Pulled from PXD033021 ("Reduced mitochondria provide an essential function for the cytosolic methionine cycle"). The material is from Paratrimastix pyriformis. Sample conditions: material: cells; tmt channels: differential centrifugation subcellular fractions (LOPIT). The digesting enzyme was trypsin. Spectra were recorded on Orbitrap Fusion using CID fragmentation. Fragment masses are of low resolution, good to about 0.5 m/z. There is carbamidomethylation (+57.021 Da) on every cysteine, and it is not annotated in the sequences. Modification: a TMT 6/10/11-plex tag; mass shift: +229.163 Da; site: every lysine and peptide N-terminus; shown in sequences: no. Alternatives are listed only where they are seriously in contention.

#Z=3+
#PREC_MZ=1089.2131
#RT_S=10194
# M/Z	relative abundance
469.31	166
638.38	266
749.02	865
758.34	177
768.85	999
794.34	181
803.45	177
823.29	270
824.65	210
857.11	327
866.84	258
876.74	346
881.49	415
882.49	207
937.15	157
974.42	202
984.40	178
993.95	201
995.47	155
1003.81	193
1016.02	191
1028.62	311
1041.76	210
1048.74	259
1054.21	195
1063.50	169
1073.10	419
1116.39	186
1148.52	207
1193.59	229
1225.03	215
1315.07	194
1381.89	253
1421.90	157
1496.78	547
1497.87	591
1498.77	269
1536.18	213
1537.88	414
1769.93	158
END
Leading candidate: ITWTAMDVM(+15.99)QLSFPDQQFSGVFDK (prob. 0.70) or ITWTAM(+15.99)DVMQLSFPDQQFSGVFDK (prob. 0.20)
Organism: Paratrimastix pyriformis
Annotated peaks under the best match: y(3) at 638.38, y(11)++ at 749.02, y(5) at 794.34, y(13)-H2O++ at 857.11, b(13)-H2O++ at 876.74, y(6) at 881.49, y(6) 13C at 882.49, y(7) at 1028.62, b(21)++ at 1315.07, y(11) at 1496.78, y(11) 13C at 1497.87, b(13) at 1769.93